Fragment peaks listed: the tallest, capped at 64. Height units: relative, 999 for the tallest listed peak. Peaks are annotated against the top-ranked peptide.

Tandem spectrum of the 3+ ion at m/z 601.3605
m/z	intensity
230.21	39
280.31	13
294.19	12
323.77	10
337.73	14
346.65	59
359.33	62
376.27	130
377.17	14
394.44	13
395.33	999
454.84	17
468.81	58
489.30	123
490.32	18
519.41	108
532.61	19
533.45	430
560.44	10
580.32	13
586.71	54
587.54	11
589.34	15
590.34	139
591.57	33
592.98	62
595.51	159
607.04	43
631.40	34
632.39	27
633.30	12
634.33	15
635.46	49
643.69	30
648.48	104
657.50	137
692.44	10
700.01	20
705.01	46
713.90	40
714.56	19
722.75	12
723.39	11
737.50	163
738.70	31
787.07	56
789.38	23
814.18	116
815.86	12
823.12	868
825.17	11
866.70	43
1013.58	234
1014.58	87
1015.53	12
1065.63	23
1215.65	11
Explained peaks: 376.27 [y1] | 489.30 [y2] | 590.34 [y3] | 737.50 [y4] | 866.70 [y5] | 1013.58 [y6] | 1215.65 [y8] | 789.38 [b3] | 395.33 [b3 2+] | 468.81 [b4 2+] | 1065.63 [b5] | 533.45 [b5 2+] | 607.04 [b6 2+] | 657.50 [b7 2+] | 713.90 [b8 2+] | 359.33 [y1-NH3] | 648.48 [b7-H2O 2+] | 705.01 [b8-H2O 2+] | 595.51 [p-H2O 3+] | 377.17 [y1 M+1] | 490.32 [y2 M+1] | 1014.58 [y6 M+1]
Suggested sequence: [+229.1629]-K[+229.1629]SDFEFTLK[+229.1629]
Certainty: 99%
Theoretical neutral mass: 1801.0594 Da | Intensity explained: 63% | Neutral mass: 1801.060 Da

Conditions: The sample was prepared from Homo sapiens. The sample: material: cell line lysate. The protease here was trypsin. The instrument was Orbitrap Fusion, and the fragmentation method was CID. Fragment m/z values are accurate only to about 0.5.